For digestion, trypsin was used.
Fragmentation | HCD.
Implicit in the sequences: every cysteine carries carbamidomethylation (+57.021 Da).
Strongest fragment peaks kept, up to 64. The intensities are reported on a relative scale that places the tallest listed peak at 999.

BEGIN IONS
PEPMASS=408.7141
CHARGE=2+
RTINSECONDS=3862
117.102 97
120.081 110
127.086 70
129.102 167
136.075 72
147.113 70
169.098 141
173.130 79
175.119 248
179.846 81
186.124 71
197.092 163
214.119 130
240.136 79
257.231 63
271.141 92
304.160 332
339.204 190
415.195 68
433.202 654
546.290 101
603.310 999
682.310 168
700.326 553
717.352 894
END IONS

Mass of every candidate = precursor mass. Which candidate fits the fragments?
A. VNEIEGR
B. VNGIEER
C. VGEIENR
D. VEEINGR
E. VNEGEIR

Selected: B, VNGIEER. Series b and y, matched ions: 4 for A, 8 for B, 2 for C, 2 for D and 4 for E.

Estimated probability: 99%
Peak assignments:
y5	603.310
y6	717.352
y3	433.202
y6-NH3	700.326
y2	304.160
y1	175.119
b2-NH3	197.092
b2	214.119
y4	546.290
b3	271.141
a2	186.124
y3-H2O	415.195